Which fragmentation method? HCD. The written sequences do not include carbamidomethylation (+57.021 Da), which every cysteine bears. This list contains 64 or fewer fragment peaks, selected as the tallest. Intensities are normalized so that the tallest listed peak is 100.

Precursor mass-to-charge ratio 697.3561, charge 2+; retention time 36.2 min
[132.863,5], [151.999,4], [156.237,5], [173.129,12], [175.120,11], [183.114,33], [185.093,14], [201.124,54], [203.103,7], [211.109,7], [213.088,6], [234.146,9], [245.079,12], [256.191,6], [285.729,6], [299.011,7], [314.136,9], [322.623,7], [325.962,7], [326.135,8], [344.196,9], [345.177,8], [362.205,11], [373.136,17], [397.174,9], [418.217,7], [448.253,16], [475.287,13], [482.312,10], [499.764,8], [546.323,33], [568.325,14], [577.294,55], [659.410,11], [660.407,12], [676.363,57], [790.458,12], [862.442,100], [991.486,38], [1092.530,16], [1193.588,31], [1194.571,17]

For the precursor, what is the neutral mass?
Result 1392.698 Da; calc: (m/z − 1.00728) × 2.

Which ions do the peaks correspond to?
173.13 a2, 175.12 y1, 183.11 b2-H2O, 185.09 int(TT-H2O), 201.12 b2, 203.10 int(TT), 448.25 y4, 577.29 y5, 676.36 y6, 862.44 y7, 991.49 y8, 1092.53 y9, 1193.59 y10

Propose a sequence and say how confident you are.
1. VTTTEWVETTAR, 99%